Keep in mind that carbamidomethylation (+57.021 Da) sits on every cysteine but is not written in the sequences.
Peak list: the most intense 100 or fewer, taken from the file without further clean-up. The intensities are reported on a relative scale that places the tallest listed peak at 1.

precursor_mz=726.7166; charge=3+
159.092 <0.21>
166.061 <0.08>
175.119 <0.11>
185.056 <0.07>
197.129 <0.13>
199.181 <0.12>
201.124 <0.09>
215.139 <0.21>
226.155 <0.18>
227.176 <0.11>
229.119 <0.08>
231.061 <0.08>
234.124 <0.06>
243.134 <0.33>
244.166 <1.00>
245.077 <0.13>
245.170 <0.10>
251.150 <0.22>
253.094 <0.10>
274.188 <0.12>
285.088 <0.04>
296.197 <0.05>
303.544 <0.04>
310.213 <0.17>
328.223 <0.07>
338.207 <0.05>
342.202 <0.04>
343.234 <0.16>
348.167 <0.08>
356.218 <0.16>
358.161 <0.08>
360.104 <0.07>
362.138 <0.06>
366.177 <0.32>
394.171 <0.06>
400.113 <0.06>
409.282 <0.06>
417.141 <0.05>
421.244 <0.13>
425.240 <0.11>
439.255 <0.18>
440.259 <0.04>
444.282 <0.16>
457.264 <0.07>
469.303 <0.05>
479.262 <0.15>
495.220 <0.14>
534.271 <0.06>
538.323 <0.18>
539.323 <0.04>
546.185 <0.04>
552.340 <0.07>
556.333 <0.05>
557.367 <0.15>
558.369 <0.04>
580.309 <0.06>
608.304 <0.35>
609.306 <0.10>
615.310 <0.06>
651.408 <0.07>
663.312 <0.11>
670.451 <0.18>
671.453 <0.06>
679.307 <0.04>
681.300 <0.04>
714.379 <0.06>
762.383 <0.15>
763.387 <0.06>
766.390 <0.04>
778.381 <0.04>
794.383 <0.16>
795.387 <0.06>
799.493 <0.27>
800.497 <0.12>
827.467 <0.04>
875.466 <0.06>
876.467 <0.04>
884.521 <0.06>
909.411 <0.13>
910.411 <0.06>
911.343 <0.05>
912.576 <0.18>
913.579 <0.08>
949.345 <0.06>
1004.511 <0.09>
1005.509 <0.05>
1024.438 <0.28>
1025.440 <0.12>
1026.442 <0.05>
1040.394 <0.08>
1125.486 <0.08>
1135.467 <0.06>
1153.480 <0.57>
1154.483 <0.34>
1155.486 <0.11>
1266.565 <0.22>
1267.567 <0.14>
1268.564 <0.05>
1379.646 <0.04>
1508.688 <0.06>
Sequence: IHDLEWDDELLELLTVPK (high)
Formula: C100H156N22O32; Explained intensity: 76%; Bond coverage: 15 of 17; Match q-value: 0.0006; Measured neutral mass: 2177.128 Da; Termini: one end was not made by the enzyme; Order taken from the database: I1-H2, P17-K18
Assigned peaks: immonium W (159.092) | int VP (197.129) | int LL-CO (199.181) | int TV (201.124) | int LT (215.139) | y_2-H2O (226.155) | int LL (227.176) | int DL (229.119) | int DD (231.061) | int LE (243.134) | y_2 (244.166) | int DE (245.077) | y_2+i (245.170) | b_2 (251.150) | int HD (253.094) | int LLT-H2O (310.213) | int LLT (328.223) | int ELL-H2O (338.207) | y_3 (343.234) | b_3-H2O (348.167) | int ELL (356.218) | int DLE (358.161) | int DDE (360.104) | b_3 (366.177) | int WDD (417.141) | y_4 (444.282) | int ELLT (457.264) | int LLEL (469.303) | b_4 (479.262) | int HDLE (495.220) | int EWDD (546.185) | y_5 (557.367) | y_5+i (558.369) | a_5 (580.309) | b_5 (608.304) | b_5+i (609.306) | y_6 (670.451) | y_6+i (671.453) | a_6 (766.390) | b_6 (794.383) | b_6+i (795.387) | y_7 (799.493) | y_7+i (800.497) | b_7 (909.411) | b_7+i (910.411) | y_8 (912.576) | y_8+i (913.579) | b_8 (1024.438) | b_8+i (1025.440) | b_8+2i (1026.442) | a_9 (1125.486) | b_9-H2O (1135.467) | b_9 (1153.480) | b_9+i (1154.483) | b_9+2i (1155.486) | b_10 (1266.565) | b_10+i (1267.567) | b_10+2i (1268.564) | b_11 (1379.646) | b_12 (1508.688)

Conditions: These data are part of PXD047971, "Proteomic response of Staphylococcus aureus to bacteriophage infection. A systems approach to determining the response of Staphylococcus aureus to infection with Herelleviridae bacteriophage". Sampled organism(s): Staphylococcus aureus. Recorded for this sample: strain: SA191REV (sequence type 239); material: cells; medium: LB. For digestion, trypsin was used. Data acquired on Q Exactive HF.